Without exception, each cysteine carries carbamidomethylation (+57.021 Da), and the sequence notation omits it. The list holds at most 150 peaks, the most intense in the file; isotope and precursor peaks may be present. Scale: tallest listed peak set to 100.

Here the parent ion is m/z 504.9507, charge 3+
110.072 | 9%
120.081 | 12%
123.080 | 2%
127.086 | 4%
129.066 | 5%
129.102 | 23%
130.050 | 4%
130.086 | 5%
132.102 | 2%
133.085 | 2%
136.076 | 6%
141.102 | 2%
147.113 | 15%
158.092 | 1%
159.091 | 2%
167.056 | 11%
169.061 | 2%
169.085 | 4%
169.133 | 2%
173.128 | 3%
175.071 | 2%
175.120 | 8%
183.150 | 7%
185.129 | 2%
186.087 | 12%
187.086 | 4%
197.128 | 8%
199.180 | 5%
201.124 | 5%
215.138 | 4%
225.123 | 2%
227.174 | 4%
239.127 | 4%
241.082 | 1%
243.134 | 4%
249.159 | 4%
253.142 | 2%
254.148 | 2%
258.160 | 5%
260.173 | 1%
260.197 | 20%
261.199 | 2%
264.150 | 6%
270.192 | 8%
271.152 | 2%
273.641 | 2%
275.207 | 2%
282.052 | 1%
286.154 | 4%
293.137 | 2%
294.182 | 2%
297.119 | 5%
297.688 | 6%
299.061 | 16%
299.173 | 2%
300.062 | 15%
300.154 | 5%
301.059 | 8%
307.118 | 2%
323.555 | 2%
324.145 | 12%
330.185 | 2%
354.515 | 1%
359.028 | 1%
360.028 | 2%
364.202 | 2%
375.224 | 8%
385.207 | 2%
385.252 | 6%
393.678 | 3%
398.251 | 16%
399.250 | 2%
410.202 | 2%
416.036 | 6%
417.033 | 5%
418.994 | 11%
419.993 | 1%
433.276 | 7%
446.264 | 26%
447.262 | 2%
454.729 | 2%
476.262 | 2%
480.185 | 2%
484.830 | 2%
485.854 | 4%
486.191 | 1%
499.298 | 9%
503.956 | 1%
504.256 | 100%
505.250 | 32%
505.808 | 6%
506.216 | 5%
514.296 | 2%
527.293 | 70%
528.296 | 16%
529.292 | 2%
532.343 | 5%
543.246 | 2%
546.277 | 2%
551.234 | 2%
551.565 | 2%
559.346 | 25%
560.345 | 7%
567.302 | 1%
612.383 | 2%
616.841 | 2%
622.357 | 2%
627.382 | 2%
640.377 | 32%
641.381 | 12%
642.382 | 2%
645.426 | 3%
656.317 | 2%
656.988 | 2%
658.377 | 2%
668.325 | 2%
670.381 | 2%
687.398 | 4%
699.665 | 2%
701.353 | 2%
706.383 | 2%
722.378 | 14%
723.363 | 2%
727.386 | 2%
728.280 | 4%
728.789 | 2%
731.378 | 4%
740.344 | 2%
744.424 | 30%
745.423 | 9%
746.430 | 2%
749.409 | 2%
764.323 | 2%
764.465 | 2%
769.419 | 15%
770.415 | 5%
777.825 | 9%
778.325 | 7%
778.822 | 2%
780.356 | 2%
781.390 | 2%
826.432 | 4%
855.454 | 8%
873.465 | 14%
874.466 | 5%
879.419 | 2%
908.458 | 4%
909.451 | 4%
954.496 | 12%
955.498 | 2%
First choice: RLQELEGQIADLK (probable, 90%)
Modifications: none
Calculated mass: 1511.8308 Da
Mass error: -0.3 ppm
Explained intensity: 45%
Bond coverage: 11 of 12
Annotated peaks:
y1+ 147.11
y2+ 260.20
y3+ 375.22
y4+ 446.26
y5+ 559.35
y6+ 687.40
y7+ 744.42
y8+ 873.47
b2+ 270.19
b3+ 398.25
b4+ 527.29
b4++ 264.15
b5+ 640.38
b6+ 769.42
b8+ 954.50
y1-H2O+ 129.10
y1-NH3+ 130.09
y6-NH3+ 670.38
y7-NH3++ 364.20
y8-H2O+ 855.45
b2-NH3++ 127.09
a4+ 499.30
a5+ 612.38
internal GQ-CO 158.09
internal IA 185.13
internal GQ 186.09
internal EL-CO 215.14
internal EL-H2O 225.12
internal EL 243.13
internal GQI 299.17
internal LEG 300.15
y2+ 13C 261.20
b4+ 13C 528.30
y5+ 13C 560.35
b5+ 13C 641.38
b5+ 13C2 642.38
y7+ 13C 745.42
y7+ 13C2 746.43
y8+ 13C 874.47
b8+ 13C 955.50

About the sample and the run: The material is from Homo sapiens. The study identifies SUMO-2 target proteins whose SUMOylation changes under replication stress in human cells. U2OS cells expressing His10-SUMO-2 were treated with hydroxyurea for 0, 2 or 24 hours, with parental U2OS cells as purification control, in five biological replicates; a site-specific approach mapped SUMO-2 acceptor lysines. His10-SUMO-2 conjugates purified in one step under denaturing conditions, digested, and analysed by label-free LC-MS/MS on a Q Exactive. Recorded for this sample: strain: U2OS; treatment: hydroxyurea; time: 2 h; extract: His10-SUMO-2 conjugate purification (denaturing). Proteolysis was carried out with trypsin. Fragment ions were generated by HCD.